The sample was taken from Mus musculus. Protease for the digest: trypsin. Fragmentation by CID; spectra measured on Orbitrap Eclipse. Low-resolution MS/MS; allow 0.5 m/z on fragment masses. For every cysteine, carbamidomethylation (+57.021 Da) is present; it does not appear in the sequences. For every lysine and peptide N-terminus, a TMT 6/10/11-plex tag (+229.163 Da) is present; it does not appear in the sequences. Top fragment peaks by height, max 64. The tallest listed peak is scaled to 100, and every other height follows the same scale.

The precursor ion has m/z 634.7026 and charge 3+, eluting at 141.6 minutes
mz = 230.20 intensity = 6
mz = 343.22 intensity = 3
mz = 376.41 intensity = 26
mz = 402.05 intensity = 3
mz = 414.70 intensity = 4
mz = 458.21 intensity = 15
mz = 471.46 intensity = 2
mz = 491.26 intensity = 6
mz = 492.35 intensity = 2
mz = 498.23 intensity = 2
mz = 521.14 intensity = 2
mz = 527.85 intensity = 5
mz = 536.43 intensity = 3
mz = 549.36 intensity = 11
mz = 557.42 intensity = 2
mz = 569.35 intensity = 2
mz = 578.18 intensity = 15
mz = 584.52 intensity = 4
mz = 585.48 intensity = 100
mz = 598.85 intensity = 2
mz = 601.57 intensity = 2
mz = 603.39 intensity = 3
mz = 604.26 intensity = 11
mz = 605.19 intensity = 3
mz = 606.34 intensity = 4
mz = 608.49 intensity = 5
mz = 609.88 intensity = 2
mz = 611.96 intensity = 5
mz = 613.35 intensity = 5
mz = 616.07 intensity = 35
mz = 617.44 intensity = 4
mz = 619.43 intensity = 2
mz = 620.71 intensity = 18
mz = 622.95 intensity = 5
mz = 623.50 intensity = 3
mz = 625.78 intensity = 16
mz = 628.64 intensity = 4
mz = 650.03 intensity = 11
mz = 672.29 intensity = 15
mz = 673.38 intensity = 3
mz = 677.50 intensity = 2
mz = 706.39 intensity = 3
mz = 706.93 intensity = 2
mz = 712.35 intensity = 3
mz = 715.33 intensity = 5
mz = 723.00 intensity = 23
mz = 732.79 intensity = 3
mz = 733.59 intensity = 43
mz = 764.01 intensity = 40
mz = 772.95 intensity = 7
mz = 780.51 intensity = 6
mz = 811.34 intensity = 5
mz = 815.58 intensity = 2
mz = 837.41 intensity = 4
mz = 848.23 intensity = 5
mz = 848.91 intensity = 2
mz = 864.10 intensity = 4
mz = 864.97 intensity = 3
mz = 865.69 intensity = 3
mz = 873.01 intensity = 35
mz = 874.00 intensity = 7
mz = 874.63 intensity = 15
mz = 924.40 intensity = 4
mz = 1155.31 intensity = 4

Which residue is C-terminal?
Lysine [K].

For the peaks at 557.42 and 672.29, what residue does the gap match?
It works out to 114.87, which fits aspartate (D) (residue mass 115.03).

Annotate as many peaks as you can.
m/z 376.41: y1
m/z 491.26: y2
m/z 604.26: y3
m/z 733.59: y4
m/z 616.07: y8++
m/z 723.00: y10++
m/z 780.51: y11++
m/z 343.22: b1
m/z 458.21: b2
m/z 557.42: b3
m/z 672.29: b4
m/z 471.46: b6++
m/z 527.85: b7++
m/z 585.48: b8++
m/z 650.03: b9++
m/z 706.39: b10++
m/z 764.01: b11++
m/z 715.33: y4-H2O
m/z 492.35: y2 iso1
m/z 605.19: y3 iso1

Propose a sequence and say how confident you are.
* LDVDRILDELDK 0.99

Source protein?
RNA polymerase II-associated protein 3 (Rpap3, Q9D706), residues 97 to 108.